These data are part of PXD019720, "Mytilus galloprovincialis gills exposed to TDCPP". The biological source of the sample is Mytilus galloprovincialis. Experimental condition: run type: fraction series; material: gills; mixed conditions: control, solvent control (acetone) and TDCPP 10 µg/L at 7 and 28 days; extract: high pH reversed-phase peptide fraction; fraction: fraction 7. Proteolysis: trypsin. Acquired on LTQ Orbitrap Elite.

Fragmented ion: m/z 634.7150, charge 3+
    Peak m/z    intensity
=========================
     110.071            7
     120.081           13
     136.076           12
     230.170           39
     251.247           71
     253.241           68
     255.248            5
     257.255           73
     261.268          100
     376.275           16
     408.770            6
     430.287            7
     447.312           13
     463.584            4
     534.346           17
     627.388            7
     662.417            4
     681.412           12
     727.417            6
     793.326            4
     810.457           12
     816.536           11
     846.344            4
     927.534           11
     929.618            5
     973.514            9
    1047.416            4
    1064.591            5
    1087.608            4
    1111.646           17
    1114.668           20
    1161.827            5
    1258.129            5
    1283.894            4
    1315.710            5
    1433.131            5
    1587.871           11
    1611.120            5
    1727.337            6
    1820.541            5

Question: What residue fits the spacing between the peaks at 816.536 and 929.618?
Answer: With a residue mass of 113.084, leucine or isoleucine (L/I) matches the gap of 113.082.

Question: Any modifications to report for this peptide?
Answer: Yes, it bears a TMT 6/10/11-plex tag on the N-terminus, a TMT 6/10/11-plex tag on K1 and a TMT 6/10/11-plex tag on K11.

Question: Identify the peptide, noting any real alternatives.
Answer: [TMT6plex]-K[TMT6plex]AASIYEFSAK[TMT6plex] 99%

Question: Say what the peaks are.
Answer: 376.275 y1; 447.312 y2; 534.346 y3; 681.412 y4; 810.457 y5; 973.514 y6; 1315.710 y10; 816.536 b4; 408.770 b4^2+; 929.618 b5; 430.287 y2-NH3; 120.081 imm. F; 136.076 imm. Y; 230.170 cleaved tag

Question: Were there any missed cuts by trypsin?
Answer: 1: after K1.

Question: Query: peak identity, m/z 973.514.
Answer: The peak at m/z 973.514 is y6: the last 6 residues (YEFSAK), charge 1+.

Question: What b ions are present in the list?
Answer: b4 and b5.